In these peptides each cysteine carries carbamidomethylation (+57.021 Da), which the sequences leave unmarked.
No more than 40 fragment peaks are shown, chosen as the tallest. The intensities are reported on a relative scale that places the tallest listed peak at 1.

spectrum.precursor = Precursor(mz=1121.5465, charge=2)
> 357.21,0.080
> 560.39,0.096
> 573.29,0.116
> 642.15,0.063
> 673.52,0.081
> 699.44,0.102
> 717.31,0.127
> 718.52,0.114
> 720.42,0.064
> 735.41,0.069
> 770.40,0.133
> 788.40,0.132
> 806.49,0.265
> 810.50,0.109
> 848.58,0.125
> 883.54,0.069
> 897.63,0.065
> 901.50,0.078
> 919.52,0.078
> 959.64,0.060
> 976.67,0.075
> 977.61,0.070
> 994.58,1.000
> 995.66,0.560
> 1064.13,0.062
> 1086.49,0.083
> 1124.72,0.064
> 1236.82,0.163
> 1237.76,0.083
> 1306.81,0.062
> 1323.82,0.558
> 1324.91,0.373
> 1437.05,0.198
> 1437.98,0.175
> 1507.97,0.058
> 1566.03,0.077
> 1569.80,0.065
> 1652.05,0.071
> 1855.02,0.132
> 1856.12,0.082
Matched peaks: b(4)-H2O = 357.21, y(5) = 560.39, b(6)-H2O = 573.29, y(6) = 673.52, b(8)-H2O = 717.31, b(8) = 735.41, b(9)-H2O = 788.40, b(9) = 806.49, y(7) = 810.50, y(8) = 897.63, b(10)-H2O = 901.50, b(10) = 919.52, y(9)-H2O = 976.67, y(9) = 994.58, y(9) isotope = 995.66, y(21)(2+) = 1064.13, y(11) = 1236.82, y(11) isotope = 1237.76, y(12)-NH3 = 1306.81, y(12) = 1323.82, y(12) isotope = 1324.91, y(13) = 1437.05, y(13) isotope = 1437.98, y(14) = 1507.97, b(16) = 1569.80, y(16) = 1652.05, b(19) = 1855.02, b(19) isotope = 1856.12
Match: [+27.9949]-SGTTSESGALSLEPSHIGDLQK
Reliability: weak, 60%
Other contenders: S[+27.9949]GTTSESGALSLEPSHIGDLQK - very weak, 20%; something else - very weak, 20%
Positional isomers that this scan does not fully resolve.

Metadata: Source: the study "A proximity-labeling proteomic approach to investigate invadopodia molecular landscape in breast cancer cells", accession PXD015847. Derived from Homo sapiens. The digest was prepared with trypsin. The data come from LTQ Orbitrap Velos. MS2 resolution: low (0.5 m/z tolerance).